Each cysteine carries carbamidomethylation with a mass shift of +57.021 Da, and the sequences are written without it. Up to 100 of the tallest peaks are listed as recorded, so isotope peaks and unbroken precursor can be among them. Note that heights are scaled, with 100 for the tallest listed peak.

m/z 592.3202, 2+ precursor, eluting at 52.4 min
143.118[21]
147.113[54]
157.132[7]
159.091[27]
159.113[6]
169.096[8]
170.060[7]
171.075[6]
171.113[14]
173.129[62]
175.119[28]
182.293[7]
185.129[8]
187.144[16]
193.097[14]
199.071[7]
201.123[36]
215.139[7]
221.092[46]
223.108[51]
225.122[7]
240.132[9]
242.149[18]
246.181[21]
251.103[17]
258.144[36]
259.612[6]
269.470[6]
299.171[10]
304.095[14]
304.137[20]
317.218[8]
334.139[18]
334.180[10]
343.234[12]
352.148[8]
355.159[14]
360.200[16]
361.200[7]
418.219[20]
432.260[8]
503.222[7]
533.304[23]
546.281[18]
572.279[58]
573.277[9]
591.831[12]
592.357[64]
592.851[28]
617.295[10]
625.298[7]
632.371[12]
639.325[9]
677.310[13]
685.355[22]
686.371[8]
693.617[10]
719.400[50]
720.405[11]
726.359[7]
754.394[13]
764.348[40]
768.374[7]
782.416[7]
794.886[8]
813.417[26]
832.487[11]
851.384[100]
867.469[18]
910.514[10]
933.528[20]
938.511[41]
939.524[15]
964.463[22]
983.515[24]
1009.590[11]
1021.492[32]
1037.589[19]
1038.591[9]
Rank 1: SYTISVTSLGR
Assignment confidence: firm, 99%
PTMs: none
Calculated mass: 1182.6245 Da
Precursor error: +1.2 ppm
Share of listed intensity explained: 18%
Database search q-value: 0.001
Species: Bos taurus
What each peak is:
y1: 175.119
y4: 432.260
y5: 533.304
y6: 632.371
y7: 719.400
y7^2+: 360.200
y8: 832.487
y9: 933.528
b2: 251.103
b3: 352.148
b3-H2O: 334.139
a2: 223.108
y7 isotope: 720.405
Likely also present: YGLSSMQGWR (2+, m/z 592.78): b2 221.092, y2 361.200, y3 418.219, y4 546.281, y6 764.348, y7 851.384, y8 964.463, y9 1021.492

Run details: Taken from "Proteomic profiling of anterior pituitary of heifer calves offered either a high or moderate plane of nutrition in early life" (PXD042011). The analysed material came from Bos taurus. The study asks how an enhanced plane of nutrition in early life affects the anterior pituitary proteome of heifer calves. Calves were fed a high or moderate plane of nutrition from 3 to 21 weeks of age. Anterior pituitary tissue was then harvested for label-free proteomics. Protease used: trypsin. Tandem mass spectra were obtained on Q Exactive HF by means of HCD fragmentation.